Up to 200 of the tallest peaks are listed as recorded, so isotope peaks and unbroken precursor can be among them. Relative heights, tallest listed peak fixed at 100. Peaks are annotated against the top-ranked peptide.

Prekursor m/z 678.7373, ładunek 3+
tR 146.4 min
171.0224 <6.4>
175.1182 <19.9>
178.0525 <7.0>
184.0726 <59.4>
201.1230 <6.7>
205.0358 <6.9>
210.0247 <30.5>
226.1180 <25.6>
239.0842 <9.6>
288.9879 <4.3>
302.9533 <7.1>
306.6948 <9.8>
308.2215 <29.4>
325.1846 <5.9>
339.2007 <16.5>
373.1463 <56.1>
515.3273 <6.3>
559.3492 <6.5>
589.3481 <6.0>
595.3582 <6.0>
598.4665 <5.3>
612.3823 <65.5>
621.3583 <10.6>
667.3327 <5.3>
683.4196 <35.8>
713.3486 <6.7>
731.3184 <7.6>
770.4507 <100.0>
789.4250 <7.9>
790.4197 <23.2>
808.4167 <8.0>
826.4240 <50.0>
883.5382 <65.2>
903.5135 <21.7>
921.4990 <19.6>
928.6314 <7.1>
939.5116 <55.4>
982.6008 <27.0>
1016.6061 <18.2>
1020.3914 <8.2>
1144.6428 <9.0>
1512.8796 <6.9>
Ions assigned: 175.12 = y1, 515.33 = y4, 612.38 = y5, 306.69 = y5 2+, 683.42 = y6, 770.45 = y7, 883.54 = y8, 982.60 = y9, 826.42 = b9, 939.51 = b10, 595.36 = y5-NH3, 808.42 = b9-H2O, 921.50 = b10-H2O, 201.12 = internal-LS, 325.18 = internal-PNL
Candidate: LPTLSDGAALLVLSAPNLLR
Probability: 90%
Modifications: none; Error: +0.8 ppm; Cleavages seen: 9 of 19; Observed mass: 2033.190 Da; Specificity: one end was not made by the enzyme; Residues the ladder does not order: L1-A9, N17-L19

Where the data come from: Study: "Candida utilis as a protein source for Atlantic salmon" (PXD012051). Taxon: Salmo salar. Sample details: material: blood plasma. Proteins were cut into peptides with trypsin. MS instrument: Q Exactive.